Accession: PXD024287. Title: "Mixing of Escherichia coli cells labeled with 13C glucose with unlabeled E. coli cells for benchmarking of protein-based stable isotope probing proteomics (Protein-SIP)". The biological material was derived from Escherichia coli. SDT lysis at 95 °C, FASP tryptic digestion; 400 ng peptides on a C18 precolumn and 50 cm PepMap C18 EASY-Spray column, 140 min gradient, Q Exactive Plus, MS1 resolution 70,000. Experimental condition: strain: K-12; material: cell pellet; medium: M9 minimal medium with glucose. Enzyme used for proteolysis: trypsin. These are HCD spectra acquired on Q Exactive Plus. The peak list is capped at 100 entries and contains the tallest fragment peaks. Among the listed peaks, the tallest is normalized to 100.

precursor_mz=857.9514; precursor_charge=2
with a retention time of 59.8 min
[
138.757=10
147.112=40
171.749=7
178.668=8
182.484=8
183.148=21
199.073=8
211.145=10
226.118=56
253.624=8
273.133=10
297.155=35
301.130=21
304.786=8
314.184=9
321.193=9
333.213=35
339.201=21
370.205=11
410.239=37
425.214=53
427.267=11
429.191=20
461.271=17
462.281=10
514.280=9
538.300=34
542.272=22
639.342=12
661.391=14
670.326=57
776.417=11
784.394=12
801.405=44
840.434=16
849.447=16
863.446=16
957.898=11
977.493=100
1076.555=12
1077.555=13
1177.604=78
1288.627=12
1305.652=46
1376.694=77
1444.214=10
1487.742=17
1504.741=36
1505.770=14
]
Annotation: 147.112 -> y1 | 333.213 -> y3 | 461.271 -> y4 | 661.391 -> y6 | 776.417 -> y7 | 863.446 -> y8 | 977.493 -> y9 | 1076.555 -> y10 | 1177.604 -> y11 | 1305.652 -> y12 | 1376.694 -> y13 | 1504.741 -> y14 | 801.405 -> y15^2 | 211.145 -> b2 | 339.201 -> b3 | 410.239 -> b4 | 538.300 -> b5 | 639.342 -> b6 | 1288.627 -> y12-NH3 | 1487.742 -> y14-NH3 | 321.193 -> b3-H2O | 183.148 -> a2 | 849.447 -> p-NH3^2 | 226.118 -> PQ internal | 297.155 -> PQA internal | 425.214 -> PQAQ internal | 1077.555 -> y10 13C
First choice: LPQAQTVNSDSLQSVK (confidence 99%)
Formula: C72H123N21O27 | Monoisotopic mass: 1713.8897 Da | Matched intensity: 74% | Bonds covered: 13 of 15 | Protein match: Cation efflux system protein CusC (cusC, Q8XBY3) | Residues: 252-267 | Measured neutral mass: 1713.888 Da | Order taken from the database: S11-L12, S14-V15